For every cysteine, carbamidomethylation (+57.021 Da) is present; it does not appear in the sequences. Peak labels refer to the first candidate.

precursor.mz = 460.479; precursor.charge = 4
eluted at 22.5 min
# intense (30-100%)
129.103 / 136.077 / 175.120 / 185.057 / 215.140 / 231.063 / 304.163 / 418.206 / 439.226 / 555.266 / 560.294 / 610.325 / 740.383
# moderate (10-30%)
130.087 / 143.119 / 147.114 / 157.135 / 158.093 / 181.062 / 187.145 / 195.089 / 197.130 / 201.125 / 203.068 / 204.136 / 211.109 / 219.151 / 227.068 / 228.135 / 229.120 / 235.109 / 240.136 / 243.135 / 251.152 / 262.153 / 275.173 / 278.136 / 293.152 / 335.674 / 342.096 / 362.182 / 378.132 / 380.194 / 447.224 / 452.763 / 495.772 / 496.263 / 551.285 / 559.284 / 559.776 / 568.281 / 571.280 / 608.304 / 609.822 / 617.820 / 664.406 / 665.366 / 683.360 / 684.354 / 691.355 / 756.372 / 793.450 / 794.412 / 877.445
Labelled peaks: nothing assigned
Peptide call: unassigned
Precursor neutral mass: 1837.887 Da

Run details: This sample is of Homo sapiens origin. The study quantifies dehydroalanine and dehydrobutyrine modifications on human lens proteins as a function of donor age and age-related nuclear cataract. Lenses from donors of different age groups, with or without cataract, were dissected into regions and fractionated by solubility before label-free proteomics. Digestion protease: trypsin. Instrument used: Q Exactive. Fragmentation used: HCD.